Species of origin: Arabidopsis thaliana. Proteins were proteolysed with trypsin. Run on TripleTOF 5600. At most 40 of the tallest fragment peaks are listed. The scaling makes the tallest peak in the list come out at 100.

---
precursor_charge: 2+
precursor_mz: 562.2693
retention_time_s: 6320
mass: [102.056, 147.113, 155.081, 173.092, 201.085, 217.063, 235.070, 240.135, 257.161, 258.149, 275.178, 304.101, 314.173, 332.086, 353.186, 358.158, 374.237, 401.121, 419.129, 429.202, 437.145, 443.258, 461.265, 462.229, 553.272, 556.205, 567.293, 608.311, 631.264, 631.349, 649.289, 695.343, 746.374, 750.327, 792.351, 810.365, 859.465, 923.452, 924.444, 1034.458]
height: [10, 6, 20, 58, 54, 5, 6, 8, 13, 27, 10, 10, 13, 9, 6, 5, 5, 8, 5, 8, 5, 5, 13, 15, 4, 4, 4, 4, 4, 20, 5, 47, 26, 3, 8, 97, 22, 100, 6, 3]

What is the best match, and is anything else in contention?
AELDSM(+15.99)SVQK
Posterior probability: 99%

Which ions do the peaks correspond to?
E immonium at 102.056, y_1 at 147.113, a_2 at 173.092, b_2 at 201.085, y_2-H2O at 257.161, y_2-NH3 at 258.149, b_3 at 314.173, y_3 at 374.237, b_4 at 429.202, y_4-H2O at 443.258, y_4 at 461.265, y_8²⁺ at 462.229, parent-H2O²⁺ at 553.272, y_5 at 608.311, y_6 at 695.343, y_7-CH4SO at 746.374, y_7-H2O at 792.351, y_7 at 810.365, y_8 at 923.452